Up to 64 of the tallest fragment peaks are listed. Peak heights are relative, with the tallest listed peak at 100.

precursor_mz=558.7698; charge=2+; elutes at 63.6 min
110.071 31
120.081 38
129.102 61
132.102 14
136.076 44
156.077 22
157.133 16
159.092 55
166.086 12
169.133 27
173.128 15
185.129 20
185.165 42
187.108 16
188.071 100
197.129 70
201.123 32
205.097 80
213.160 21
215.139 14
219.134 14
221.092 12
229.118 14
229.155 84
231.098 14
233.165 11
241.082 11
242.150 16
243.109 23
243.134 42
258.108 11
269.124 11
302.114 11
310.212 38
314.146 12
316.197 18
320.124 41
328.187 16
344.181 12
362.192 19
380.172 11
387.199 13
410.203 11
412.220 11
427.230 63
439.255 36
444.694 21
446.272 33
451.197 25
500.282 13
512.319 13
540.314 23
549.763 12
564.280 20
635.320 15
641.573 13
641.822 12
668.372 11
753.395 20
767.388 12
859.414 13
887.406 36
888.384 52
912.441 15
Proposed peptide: IANQIQEDW (99%)
Modified residues: none; Molecular formula: C49H73N13O17; Intensity explained: 23%; Bond coverage: 6 of 8; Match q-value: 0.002; Taxon: Homo sapiens; Precursor neutral mass: 1115.525 Da; Residues whose order the peaks leave open: I1-A2, N3-Q4
What each peak is:
| m/z | ion |
|---|---|
| 157.133 | a2 |
| 159.092 | Imm-W |
| 185.129 | b2 |
| 205.097 | y1 |
| 302.114 | y2-H2O |
| 314.146 | internal ANQ |
| 320.124 | y2 |
| 410.203 | b4-NH3 |
| 427.230 | b4 |
| 512.319 | a5 |
| 540.314 | b5 |
| 549.763 | prec-H2O^2 |
| 668.372 | b6 |
| 912.441 | b8 |

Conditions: Taxon: Homo sapiens. Experimental condition: extract: HLA-I bound peptides (immunoprecipitation). There was no protease digestion in this experiment. Instrument and fragmentation method: Orbitrap Fusion Lumos, HCD.